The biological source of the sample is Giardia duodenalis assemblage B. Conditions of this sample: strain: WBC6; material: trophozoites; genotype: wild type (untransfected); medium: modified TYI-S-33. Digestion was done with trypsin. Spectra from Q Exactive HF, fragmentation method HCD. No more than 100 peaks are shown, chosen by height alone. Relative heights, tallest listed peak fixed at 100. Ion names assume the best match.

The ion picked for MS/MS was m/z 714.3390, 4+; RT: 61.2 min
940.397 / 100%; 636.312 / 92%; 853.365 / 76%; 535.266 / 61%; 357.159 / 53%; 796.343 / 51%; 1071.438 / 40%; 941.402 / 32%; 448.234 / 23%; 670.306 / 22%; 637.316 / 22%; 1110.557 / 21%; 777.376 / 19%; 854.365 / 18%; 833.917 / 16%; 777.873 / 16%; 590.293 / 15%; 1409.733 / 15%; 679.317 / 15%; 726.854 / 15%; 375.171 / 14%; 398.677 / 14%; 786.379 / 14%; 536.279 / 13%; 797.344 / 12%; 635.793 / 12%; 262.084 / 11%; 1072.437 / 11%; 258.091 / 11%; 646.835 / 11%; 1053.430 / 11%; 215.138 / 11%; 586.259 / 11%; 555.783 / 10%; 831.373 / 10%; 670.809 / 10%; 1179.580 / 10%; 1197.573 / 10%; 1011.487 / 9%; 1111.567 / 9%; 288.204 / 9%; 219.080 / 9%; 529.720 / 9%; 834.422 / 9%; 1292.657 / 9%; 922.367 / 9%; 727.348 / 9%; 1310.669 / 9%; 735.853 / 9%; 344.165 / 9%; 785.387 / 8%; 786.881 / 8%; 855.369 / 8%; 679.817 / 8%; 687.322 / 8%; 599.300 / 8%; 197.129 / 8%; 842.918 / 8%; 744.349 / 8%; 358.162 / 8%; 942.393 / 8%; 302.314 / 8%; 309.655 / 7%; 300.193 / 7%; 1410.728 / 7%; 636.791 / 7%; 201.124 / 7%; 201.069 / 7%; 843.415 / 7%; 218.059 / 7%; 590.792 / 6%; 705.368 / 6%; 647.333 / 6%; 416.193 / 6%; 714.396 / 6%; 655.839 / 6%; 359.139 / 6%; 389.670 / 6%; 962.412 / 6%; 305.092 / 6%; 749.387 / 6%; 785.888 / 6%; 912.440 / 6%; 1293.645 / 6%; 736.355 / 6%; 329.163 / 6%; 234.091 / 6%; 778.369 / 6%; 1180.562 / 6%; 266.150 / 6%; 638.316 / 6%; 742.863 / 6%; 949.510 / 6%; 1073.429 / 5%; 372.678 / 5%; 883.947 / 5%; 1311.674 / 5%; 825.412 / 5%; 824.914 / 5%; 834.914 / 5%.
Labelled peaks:
* 197.129 = b2-H2O+
* 201.069 = int(MS-H2O)
* 201.124 = int(SL)
* 215.138 = b2+
* 218.059 = int(GC(+57.02))
* 219.080 = int(MS)
* 234.091 = int(TC(+57.02)-CO)
* 258.091 = int(C(+57.02)P)
* 262.084 = int(TC(+57.02))
* 288.204 = y2+
* 300.193 = int(LVS)
* 305.092 = int(SGC(+57.02))
* 309.655 = y5-H2O++
* 357.159 = b3-H2O+
* 358.162 = b3-H2O+ iso1
* 359.139 = int(TC(+57.02)P)
* 375.171 = b3+
* 389.670 = y6-H2O++
* 398.677 = y6++
* 448.234 = y3+
* 535.266 = y4+
* 636.312 = y5+
* 637.316 = y5+ iso1
* 638.316 = y5+ iso2
* 742.863 = b13++
* 777.376 = b14-H2O++
* 777.873 = b14-H2O++ iso1
* 778.369 = b14-H2O++ iso2
* 786.379 = b14++
* 786.881 = b14++ iso1
* 796.343 = y6+
* 797.344 = y6+ iso1
* 833.917 = b15-H2O++
* 834.422 = b15-H2O++ iso1
* 842.918 = b15++
* 843.415 = b15++ iso1
* 853.365 = y7+
* 854.365 = y7+ iso1
* 855.369 = y7+ iso2
* 940.397 = y8+
* 941.402 = y8+ iso1
* 1053.430 = y9-H2O+
* 1071.438 = y9+
* 1072.437 = y9+ iso1
Rank 1: LTC(+57.02)PTYGDLNHLVSLVMSGC(+57.02)TSC(+57.02)LR (confidence 99%)
Chemical formula: C119H196N34O39S4 | Mass error: -0.4 ppm | Matched intensity: 64% | Cleavages seen: 13 of 24 | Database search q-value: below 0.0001 | From protein: Tubulin beta chain (QR46_4886, A0A132NM57) | Protein positions: 217-241 | Taxon: Giardia duodenalis